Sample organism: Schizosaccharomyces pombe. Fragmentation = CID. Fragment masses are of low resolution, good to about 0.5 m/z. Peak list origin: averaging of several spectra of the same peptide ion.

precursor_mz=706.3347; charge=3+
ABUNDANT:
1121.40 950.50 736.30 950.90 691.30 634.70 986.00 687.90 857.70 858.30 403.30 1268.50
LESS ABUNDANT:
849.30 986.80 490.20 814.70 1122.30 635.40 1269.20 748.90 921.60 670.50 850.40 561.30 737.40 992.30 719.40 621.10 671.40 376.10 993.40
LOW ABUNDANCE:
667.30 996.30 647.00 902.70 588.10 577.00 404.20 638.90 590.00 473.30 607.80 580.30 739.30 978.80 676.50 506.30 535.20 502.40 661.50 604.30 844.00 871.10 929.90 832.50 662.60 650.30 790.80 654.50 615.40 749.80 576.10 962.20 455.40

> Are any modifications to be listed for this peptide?
No, none.

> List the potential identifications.
1) IPTFDEFAAEFLDMSNAAK (confidence 99%)

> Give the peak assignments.
403.30 (y4+), 404.20 (y4+ M+1), 490.20 (y5+), 561.30 (b10++), 604.30 (y6-NH3+), 621.10 (y6+), 634.70 (b11++ or y12++), 691.30 (b12++), 736.30 (y7+), 737.40 (y7+ M+1), 748.90 (b13++), 814.70 (b14++), 849.30 (y8+), 857.70 (b15++), 950.50 (b17++), 986.00 (b18++), 992.30 (b9+), 993.40 (b9+ M+1), 996.30 (y9+), 1121.40 (b10+), 1122.30 (b10+ M+1), 1268.50 (b11+)

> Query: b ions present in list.
b9, b10, b11, b12, b13, b14, b15, b17 and b18.

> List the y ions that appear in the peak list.
y4, y5, y6, y7, y8 and y9.

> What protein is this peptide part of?
Protein disulfide-isomerase C17H9.14c (SPAC17H9.14c, O13811), residues 266 to 284.